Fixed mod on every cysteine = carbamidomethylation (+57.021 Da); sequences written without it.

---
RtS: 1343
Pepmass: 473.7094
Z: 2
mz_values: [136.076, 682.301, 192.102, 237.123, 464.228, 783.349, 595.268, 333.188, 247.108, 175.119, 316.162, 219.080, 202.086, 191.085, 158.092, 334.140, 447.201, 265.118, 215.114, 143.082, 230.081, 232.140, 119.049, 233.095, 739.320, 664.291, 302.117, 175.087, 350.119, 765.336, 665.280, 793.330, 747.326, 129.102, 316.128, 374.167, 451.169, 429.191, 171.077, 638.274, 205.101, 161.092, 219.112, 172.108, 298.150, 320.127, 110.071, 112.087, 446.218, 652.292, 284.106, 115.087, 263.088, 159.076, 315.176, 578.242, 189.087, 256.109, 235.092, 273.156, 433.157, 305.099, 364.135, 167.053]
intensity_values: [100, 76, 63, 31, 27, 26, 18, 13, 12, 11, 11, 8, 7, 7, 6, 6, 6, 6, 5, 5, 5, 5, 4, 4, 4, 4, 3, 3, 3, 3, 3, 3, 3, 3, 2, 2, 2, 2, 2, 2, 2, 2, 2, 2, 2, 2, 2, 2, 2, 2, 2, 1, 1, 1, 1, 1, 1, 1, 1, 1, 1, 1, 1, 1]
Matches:
1. YTSMMTGR (99%)
Molecular formula: C38H63N11O13S2
Theoretical neutral mass: 945.4048 Da
Error: -0.6 ppm
Bond coverage: 7 of 7
Annotated peaks: 175.119 (y1), 232.140 (y2), 333.188 (y3), 464.228 (y4), 595.268 (y5), 682.301 (y6), 783.349 (y7), 265.118 (b2), 158.092 (y1-NH3), 215.114 (y2-NH3), 315.176 (y3-H2O), 316.162 (y3-NH3), 446.218 (y4-H2O), 447.201 (y4-NH3), 578.242 (y5-NH3), 664.291 (y6-H2O), 665.280 (y6-NH3), 765.336 (y7-H2O), 247.108 (b2-H2O), 334.140 (b3-H2O), 237.123 (a2), 159.076 (int TG), 161.092 (int TS-CO), 171.077 (int TS-H2O), 189.087 (int TS), 191.085 (int SM-CO), 205.101 (int MT-CO), 219.080 (int SM), 233.095 (int MT), 235.092 (int MM-CO), 263.088 (int MM), 302.117 (int TSM-H2O), 320.127 (int TSM), 350.119 (int SMM), 364.135 (int MMT), 451.169 (int TSMM), 112.087 (imm. R-NH3), 136.076 (imm. Y)

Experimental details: Tandem mass spectra were obtained by HCD. The peptides are synthetic standards.